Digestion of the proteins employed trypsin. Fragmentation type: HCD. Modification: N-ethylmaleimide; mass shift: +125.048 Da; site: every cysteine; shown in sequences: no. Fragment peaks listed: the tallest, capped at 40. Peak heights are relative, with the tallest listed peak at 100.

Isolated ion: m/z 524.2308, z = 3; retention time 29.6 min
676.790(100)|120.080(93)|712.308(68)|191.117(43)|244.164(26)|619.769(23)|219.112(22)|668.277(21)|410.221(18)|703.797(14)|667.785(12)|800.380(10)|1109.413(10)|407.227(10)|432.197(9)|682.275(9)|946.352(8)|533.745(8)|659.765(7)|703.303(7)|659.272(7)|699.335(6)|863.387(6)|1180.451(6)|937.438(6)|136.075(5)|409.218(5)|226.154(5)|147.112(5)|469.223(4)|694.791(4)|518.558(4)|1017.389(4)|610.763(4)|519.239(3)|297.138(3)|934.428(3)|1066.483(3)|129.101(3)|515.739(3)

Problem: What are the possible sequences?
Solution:
1. FANGDEHTYEYPK - very strong

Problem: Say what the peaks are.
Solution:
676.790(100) y11++|120.080(93) immonium F|712.308(68) y12++|191.117(43) a2|244.164(26) y2|619.769(23) y10++|219.112(22) b2|668.277(21) y11-NH3++|410.221(18) ?|703.797(14) ?|667.785(12) y11-H2O++|800.380(10) y6|1109.413(10) ?|407.227(10) y3|432.197(9) ?|682.275(9) ?|946.352(8) ?|533.745(8) y8++|659.765(7) ?|703.303(7) y12-H2O++|659.272(7) ?|699.335(6) y5|863.387(6) ?|1180.451(6) ?|937.438(6) y7|136.075(5) immonium Y|409.218(5) ?|226.154(5) y2-H2O|147.112(5) y1|469.223(4) y7++|694.791(4) ?|518.558(4) parent-NH3+++|1017.389(4) ?|610.763(4) y10-H2O++|519.239(3) y4-NH3|297.138(3) ?|934.428(3) ?|1066.483(3) y8|129.101(3) y1-H2O|515.739(3) ?

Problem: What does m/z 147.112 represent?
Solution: What appears at m/z 147.112 is y1, namely the last residue (K), charge 1+.

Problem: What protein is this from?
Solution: tRNA pseudouridine(55) synthase (RHTO0S_02e04676g, A0A061APH0, Rhodotorula toruloides), residues 197 to 209; the same sequence is also encoded elsewhere (other genes: 1).